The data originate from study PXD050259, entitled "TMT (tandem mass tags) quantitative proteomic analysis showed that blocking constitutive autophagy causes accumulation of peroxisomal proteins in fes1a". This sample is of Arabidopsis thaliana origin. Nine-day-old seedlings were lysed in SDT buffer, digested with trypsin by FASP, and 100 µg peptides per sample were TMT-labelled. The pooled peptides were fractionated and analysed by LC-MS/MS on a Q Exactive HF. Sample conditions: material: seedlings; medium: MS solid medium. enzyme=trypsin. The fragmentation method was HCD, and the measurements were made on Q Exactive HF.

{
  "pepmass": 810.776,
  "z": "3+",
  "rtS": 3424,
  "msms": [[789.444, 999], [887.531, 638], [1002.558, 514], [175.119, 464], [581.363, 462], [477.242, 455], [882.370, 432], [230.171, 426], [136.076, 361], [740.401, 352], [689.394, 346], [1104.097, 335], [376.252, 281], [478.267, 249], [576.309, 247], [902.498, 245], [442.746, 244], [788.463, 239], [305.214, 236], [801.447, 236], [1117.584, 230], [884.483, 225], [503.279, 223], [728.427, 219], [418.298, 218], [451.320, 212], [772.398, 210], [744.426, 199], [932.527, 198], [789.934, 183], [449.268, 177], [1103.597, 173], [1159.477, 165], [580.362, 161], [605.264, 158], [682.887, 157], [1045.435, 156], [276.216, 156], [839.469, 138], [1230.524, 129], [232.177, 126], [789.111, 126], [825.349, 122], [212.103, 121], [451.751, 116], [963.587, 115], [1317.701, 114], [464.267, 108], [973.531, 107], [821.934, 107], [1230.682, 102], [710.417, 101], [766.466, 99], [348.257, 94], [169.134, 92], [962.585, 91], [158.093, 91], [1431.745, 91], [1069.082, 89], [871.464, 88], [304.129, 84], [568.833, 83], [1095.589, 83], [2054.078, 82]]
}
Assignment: [TMTpro]-M[Oxidation]DK[TMTpro]NSIDDVVLVGGSTR (prob. 99%)
Share of listed intensity explained: 40%
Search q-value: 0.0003
Protein match: Heat shock 70 kDa protein 3 (HSP70-3, O65719)
Position in protein: 332-348
Organism: Arabidopsis thaliana
Matched peaks:
- parent-CH4SO+++, 789.444
- y9, 887.531
- y10, 1002.558
- y1, 175.119
- y5, 477.242
- y7, 689.394
- y6, 576.309
- y8, 788.463
- whole tag, 305.214
- y11, 1117.584
- b2-CH4SO, 503.279
- b8++, 772.398
- y15++, 932.527
- y13, 1317.701
- b9++, 821.934
- y1-NH3, 158.093
- y14, 1431.745
- b15-H2O++, 1069.082
- b10++, 871.464
Probable co-eluting peptide: [TMTpro]-IYYGTAASAANYGGYGGNSDR [z=3] - b2 581.363, y6 605.264, b3 744.426, b4 801.447, y8 825.349, y9 882.370, b5 902.498, b6 973.531, y10 1045.435, y11 1159.477